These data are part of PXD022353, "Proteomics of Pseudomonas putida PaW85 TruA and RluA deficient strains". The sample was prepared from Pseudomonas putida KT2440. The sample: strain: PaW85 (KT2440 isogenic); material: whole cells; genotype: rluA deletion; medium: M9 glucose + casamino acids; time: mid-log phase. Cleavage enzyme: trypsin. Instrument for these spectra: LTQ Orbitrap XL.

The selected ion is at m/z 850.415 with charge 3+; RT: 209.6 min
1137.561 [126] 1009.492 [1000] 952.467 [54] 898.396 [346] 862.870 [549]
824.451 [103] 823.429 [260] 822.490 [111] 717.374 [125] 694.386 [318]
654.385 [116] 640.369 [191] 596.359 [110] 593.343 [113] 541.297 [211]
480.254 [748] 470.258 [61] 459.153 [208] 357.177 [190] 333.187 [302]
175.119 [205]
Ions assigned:
175.119 → y1
333.187 → y3
357.177 → b4
459.153 → PMDD internal
470.258 → b5
480.254 → y4
541.297 → b6
593.343 → y5
654.385 → b7
694.386 → y6
823.429 → y7
862.870 → y15(2+)
898.396 → y16(2+)
952.467 → y8
1009.492 → y9
1137.561 → y10
Call: LADGIALVAPMDDEQGEETIFSAR as its M+1 isotope, probability 0.90
Explained intensity: 88%; Cleavages seen: 15 of 23; Neutral mass: 2548.223 Da (M+1 peak); Stretches of unproven order: L1-G4, P10-E14, S22-A23